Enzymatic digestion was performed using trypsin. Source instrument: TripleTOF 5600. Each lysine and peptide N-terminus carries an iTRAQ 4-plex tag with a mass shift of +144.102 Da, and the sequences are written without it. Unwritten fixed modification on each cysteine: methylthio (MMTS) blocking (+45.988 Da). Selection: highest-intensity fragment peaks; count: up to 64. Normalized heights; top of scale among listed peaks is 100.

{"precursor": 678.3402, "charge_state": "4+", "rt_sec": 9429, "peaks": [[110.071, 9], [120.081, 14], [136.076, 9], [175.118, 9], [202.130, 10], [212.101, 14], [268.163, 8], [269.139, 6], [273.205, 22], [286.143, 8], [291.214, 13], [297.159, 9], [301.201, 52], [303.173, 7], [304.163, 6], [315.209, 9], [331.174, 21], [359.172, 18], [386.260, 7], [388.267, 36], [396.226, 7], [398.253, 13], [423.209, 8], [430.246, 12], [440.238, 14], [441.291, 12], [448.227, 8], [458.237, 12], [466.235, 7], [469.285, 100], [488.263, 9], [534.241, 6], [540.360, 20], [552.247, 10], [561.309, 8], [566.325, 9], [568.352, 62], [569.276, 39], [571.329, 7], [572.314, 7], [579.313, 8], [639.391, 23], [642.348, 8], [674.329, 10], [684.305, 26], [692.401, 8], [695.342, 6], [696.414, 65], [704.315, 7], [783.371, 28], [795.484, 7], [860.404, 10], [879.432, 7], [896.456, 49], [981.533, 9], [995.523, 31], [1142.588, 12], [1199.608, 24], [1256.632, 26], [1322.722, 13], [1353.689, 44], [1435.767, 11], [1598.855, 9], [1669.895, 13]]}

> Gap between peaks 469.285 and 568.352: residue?
Difference 99.067, in line with valine (V) (residue mass 99.068).

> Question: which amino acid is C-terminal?
R = arginine.

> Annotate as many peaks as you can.
110.07: Imm-H
120.08: Imm-F
175.12: y1
202.13: b1
212.10: internal-NP
268.16: internal-VPA
273.21: a2
301.20: b2
303.17: y2
304.16: internal-GFV
359.17: internal-PGGF
398.25: b3
423.21: y3-17
440.24: y3
441.29: a4
458.24: internal-PGGFV
469.29: b4
540.36: a5
552.25: y4-17
568.35: b5
569.28: y4
639.39: b6
684.31: y5
696.41: b7
783.37: y6
795.48: b8
879.43: y7-17
896.46: y7
981.53: b10
995.52: y8
1142.59: y9
1199.61: y10
1256.63: y11
1353.69: y12

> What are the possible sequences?
GVPAVAGVEGLCNPGGFVLVDEHQR, 99%